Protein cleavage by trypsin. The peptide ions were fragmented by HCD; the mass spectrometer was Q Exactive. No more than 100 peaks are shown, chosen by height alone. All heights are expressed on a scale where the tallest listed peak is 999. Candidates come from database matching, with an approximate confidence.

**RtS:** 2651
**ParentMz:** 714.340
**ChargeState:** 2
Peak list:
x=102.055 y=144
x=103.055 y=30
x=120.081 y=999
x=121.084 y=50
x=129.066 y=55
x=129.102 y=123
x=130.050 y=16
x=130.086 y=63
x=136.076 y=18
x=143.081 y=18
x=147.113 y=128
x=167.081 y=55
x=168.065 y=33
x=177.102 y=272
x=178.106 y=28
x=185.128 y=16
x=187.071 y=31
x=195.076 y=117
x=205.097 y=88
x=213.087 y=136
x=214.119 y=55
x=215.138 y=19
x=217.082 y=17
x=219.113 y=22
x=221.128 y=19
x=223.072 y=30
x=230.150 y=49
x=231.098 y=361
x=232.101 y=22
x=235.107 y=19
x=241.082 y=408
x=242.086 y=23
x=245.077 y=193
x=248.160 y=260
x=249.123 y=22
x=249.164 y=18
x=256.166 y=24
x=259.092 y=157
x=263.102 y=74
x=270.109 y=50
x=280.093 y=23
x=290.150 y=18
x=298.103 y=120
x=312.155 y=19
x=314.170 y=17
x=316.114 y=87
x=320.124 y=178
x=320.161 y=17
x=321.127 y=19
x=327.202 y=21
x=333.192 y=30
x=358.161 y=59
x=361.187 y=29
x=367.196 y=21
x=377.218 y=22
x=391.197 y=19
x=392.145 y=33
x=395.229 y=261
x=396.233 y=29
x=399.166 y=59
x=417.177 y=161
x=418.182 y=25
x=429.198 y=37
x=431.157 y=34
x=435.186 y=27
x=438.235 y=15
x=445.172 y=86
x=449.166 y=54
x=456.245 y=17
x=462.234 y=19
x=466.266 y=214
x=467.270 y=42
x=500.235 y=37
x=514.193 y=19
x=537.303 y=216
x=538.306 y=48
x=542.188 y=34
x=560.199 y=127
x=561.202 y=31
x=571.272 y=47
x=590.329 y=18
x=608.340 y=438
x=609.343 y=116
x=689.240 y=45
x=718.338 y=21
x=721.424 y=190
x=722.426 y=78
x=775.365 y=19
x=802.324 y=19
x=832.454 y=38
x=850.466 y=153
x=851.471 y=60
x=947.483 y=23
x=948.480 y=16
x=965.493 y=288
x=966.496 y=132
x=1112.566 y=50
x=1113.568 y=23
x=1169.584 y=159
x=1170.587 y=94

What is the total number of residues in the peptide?
The peptide is 13 residues long.

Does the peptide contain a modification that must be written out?
No.

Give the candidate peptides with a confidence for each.
EEGFDEIAAAFTK, almost certain

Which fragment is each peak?
| m/z | ion |
|---|---|
| 120.081 | imm. F |
| 608.340 | y6 |
| 241.082 | b2-H2O |
| 231.098 | a2 |
| 965.493 | y9 |
| 177.102 | int(GF-CO) |
| 395.229 | y3 |
| 248.160 | y2 |
| 537.303 | y5 |
| 466.266 | y4 |
| 245.077 | int(DE) |
| 721.424 | y7 |
| 320.124 | int(GFD) |
| 1169.584 | y11 |
| 259.092 | b2 |
| 850.466 | y8 |
| 102.055 | a1 |
| 966.496 | y9 13C |
| 147.113 | y1 |
| 560.199 | b5-H2O |
| 129.102 | y1-H2O |
| 298.103 | b3-H2O |
| 609.343 | y6 13C |
| 1170.587 | y11 13C |
| 205.097 | int(GF) |
| 316.114 | b3 |
| 445.172 | b4-H2O |
| 722.426 | y7 13C |
| 263.102 | int(FD) |
| 130.086 | y1-NH3 |
| 851.471 | y8 13C |
| 358.161 | int(DEI) |
| 214.119 | int(AAA) |
| 449.166 | int(EGFD) |
| 1112.566 | y10 |
| 121.084 | imm. F 13C |
| 230.150 | y2-H2O |
| 538.306 | y5 13C |
| 689.240 | b6-H2O |
| 467.270 | y4 13C |
| 832.454 | y8-H2O |
| 429.198 | int(DEIA) |
| 392.145 | int(FDE) |
| 561.202 | b5-H2O 13C |
| 187.071 | int(EG) |
| 396.233 | y3 13C |
| 361.187 | int(AAAF) |
| 178.106 | int(GF-CO) 13C |
| 256.166 | int(IAA) |
| 947.483 | y9-H2O |
| 1113.568 | y10 13C |
| 242.086 | b2-H2O 13C |
| 232.101 | a2 13C |
| 377.218 | y3-H2O |
| 219.113 | int(AF) |
| 249.123 | int(FT) |
| 327.202 | int(IAAA) |
| 221.128 | int(FT-CO) |
| 391.197 | int(AAFT) |
| 802.324 | b7-H2O |
| 321.127 | int(GFD) 13C |
| 235.107 | int(FD-CO) |
| 249.164 | y2 13C |
| 590.329 | y6-H2O |
| 290.150 | int(AAF) |
| 143.081 | int(AA) |
| 320.161 | int(AFT) |
| 314.170 | int(EIA) |
| 217.082 | int(DE-CO) |
| 948.480 | y9-H2O 13C |
| 185.128 | int(IA) |

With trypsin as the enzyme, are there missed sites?
None were missed.

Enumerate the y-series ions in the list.
y1, y2, y3, y4, y5, y6, y7, y8, y9, y10 and y11.

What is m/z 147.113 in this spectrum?
The annotation at m/z 147.113 is y1, which stands for the last residue (K), charge 1+.